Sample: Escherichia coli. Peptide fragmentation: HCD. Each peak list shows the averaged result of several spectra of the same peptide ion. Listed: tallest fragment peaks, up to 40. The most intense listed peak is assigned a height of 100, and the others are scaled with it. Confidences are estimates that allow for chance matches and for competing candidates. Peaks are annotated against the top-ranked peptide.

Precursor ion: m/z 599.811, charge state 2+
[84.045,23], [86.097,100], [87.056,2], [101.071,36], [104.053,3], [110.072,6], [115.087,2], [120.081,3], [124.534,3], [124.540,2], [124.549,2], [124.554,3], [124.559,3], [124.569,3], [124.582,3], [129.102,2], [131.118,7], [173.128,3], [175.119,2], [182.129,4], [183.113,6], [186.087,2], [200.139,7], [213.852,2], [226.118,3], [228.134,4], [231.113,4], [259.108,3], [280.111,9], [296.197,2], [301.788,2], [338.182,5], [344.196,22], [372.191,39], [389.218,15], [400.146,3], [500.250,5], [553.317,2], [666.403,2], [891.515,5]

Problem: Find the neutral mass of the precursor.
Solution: Subtract 1.00728 from the m/z and multiply the result by 2: 1197.607 Da.

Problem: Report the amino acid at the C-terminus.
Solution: Arginine (R).

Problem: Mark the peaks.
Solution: imm L/I = 86.097, imm Q = 101.071, imm Q-NH3 = 84.045, y_6-NH3²⁺ = 389.218, a_2 = 280.111, imm H = 110.072, y_7 = 891.515, internal PQ = 226.118, imm F = 120.081, y_1 = 175.119, y_5 = 666.403, y_4 = 553.317

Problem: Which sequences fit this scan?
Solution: C[Carbamidomethyl]FPQILQHR
How sure: 99%
Other candidates: n/a

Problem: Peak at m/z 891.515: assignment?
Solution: m/z 891.515 represents y_7, namely the last 7 residues (PQILQHR), charge 1+.

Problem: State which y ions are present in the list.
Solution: y1, y4, y5 and y7.

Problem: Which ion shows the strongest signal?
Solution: The signal at m/z 86.097 corresponds to imm L/I, namely the immonium ion of leucine or isoleucine.

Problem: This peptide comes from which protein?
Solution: Biosynthetic arginine decarboxylase (speA, P21170), residues 91 to 99.